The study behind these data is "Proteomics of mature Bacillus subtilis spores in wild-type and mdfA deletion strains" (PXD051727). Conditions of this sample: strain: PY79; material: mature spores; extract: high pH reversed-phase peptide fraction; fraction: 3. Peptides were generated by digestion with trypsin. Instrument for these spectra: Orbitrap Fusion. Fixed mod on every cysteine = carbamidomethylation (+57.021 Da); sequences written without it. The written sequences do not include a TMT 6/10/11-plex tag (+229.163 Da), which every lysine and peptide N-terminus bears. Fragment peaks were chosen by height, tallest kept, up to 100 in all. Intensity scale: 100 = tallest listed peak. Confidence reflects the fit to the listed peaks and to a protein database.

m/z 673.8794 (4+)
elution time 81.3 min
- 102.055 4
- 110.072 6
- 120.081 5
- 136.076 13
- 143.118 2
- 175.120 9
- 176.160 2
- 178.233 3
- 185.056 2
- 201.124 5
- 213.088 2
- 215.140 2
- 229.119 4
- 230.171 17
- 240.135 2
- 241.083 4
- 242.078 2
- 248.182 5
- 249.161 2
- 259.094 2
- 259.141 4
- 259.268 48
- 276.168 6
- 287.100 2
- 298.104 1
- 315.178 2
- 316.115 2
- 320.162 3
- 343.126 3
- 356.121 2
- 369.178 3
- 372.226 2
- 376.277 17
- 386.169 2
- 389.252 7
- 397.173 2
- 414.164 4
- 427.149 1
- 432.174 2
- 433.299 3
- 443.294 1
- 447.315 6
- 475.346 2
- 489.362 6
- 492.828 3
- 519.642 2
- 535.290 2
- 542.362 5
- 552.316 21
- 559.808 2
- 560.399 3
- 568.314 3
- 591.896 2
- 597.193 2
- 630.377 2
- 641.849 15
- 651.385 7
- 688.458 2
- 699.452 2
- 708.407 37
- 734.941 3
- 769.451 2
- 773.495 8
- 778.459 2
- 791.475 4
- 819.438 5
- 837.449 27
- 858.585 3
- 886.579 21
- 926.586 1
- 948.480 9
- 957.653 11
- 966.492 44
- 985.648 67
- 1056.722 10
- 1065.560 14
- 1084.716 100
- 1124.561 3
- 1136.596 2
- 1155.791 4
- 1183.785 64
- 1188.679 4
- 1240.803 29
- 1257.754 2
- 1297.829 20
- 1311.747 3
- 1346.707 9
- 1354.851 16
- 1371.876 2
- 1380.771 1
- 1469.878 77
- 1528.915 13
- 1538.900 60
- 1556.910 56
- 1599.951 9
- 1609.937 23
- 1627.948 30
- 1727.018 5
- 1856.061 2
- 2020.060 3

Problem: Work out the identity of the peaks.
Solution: 175.120: y1; 276.168: y2; 389.252: y3; 552.316: y4; 651.385: y5; 708.407: y6; 837.449: y7; 966.492: y8; 1065.560: y9; 1136.596: y10; 773.495: b3; 886.579: b4; 985.648: b5; 1084.716: b6; 1183.785: b7; 1240.803: b8; 1297.829: b9; 1354.851: b10; 1469.878: b11; 1556.910: b12; 1627.948: b13; 1727.018: b14; 1856.061: b15; 259.141: y2-NH3; 372.226: y3-NH3; 535.290: y4-NH3; 819.438: y7-H2O; 948.480: y8-H2O; 1538.900: b12-H2O; 1609.937: b13-H2O; 858.585: a4; 957.653: a5; 1056.722: a6; 1155.791: a7; 1528.915: a12; 1599.951: a13; 201.124: int VE-CO; 215.140: int LT; 229.119: int VE; 241.083: int EE-H2O; 259.094: int EE; 287.100: int GGGD; 298.104: int EEG-H2O; 316.115: int EEG; 320.162: int GVY; 102.055: imm E; 136.076: imm Y; 230.171: intact tag

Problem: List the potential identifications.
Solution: GKELVVVGGGDSAVEEGVYLTR, 0.99

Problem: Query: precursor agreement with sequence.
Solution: The computed m/z is 673.8785; the error is therefore +1.3 ppm.

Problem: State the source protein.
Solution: Thioredoxin reductase (trxB, P80880), residues 145 to 166.